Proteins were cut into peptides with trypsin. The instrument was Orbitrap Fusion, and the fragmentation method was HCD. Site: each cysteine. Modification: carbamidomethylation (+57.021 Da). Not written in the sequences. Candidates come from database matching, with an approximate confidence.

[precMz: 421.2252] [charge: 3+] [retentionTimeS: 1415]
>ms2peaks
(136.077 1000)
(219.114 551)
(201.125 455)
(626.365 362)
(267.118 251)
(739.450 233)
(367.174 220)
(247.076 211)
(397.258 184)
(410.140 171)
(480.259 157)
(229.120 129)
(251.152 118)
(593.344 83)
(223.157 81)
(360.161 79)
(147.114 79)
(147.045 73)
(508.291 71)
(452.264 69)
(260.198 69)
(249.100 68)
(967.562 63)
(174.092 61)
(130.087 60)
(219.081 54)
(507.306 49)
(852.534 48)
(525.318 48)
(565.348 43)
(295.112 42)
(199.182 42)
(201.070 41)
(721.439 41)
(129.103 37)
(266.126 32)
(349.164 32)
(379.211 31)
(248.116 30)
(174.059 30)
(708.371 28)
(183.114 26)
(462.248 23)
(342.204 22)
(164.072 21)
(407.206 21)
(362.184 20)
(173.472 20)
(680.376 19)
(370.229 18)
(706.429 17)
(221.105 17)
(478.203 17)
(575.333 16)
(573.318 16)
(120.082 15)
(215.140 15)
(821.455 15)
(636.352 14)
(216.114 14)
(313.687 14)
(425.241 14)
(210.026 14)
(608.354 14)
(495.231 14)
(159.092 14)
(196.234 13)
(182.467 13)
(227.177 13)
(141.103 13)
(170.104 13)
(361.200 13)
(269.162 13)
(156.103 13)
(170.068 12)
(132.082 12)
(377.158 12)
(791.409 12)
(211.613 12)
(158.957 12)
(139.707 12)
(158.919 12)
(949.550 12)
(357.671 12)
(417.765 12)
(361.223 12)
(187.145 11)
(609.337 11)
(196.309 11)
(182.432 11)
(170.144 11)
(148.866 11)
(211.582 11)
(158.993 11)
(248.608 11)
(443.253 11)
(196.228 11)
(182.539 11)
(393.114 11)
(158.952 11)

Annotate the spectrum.
y1 (147.114); y2 (260.198); y3 (397.258); y4 (525.318); y5 (626.365); y5 2+ (313.687); y6 (739.450); y6 2+ (370.229); y7 (852.534); y8 (967.562); b2 (295.112); b3 (410.140); y1-H2O (129.103); y1-NH3 (130.087); y4-H2O (507.306); y4-NH3 (508.291); y5-H2O (608.354); y5-NH3 (609.337); y6-H2O (721.439); y6-H2O 2+ (361.223); y7-H2O 2+ (417.765); y8-H2O (949.550); a2 (267.118); internal-LT-CO (187.145); internal-LL-CO (199.182); internal-DL-CO (201.125); internal-LT (215.140); internal-MD-CO (219.081); internal-HI-CO (223.157); internal-LL (227.177); internal-DL (229.120); internal-MD (247.076); internal-HI (251.152); internal-QH (266.126); internal-DLL (342.204); internal-TQH-H2O (349.164); internal-MDL (360.161); internal-TQH (367.174); internal-QHI (379.211); internal-DLLT (443.253); internal-LTQH (480.259); immonium Y (136.077)

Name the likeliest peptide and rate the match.
- YMDLLTQHIK, 0.99